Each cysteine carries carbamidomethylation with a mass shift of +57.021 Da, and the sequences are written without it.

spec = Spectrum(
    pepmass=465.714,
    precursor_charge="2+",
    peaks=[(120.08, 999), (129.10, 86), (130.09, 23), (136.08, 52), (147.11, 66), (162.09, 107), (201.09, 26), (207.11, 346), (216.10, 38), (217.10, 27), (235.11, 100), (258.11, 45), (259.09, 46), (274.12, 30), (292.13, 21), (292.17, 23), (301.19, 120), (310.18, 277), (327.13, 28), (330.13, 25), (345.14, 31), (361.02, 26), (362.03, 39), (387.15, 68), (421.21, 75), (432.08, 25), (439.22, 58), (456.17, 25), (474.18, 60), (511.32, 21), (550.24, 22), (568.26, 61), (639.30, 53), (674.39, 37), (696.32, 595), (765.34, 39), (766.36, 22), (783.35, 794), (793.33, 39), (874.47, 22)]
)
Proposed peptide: FSGAEEYK (prob. 0.99)
Elemental formula: C42H59N9O15
Explained intensity: 86%
Cleavages seen: 7 of 7
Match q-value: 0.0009
Protein match: Carboxypeptidase (LOC113494524, A0A7E5VK88)
Residues whose order the peaks leave open: none
Ions assigned: 147.11 [y1] | 310.18 [y2] | 439.22 [y3] | 568.26 [y4] | 639.30 [y5] | 696.32 [y6] | 783.35 [y7] | 235.11 [b2] | 292.13 [b3] | 129.10 [y1-18] | 130.09 [y1-17] | 292.17 [y2-18] | 421.21 [y3-18] | 765.34 [y7-18] | 217.10 [b2-18] | 274.12 [b3-18] | 207.11 [a2] | 201.09 [int. AE] | 216.10 [int. SGA] | 258.11 [int. GAE] | 259.09 [int. EE] | 330.13 [int. AEE] | 387.15 [int. GAEE] | 120.08 [imm. F] | 136.08 [imm. Y]

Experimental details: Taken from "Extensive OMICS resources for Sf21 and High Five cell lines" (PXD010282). Species listed for the study: Spodoptera frugiperda and Trichoplusia ni. Sample conditions: strain: High Five; material: cells; extract: tryptic peptides, high pH reversed-phase prefractionated; method: MaxQuant Andromeda peak list, HCD FTMS. Enzyme: trypsin. Fragment peaks have been charge-reduced to 1+ wherever their charge could be determined.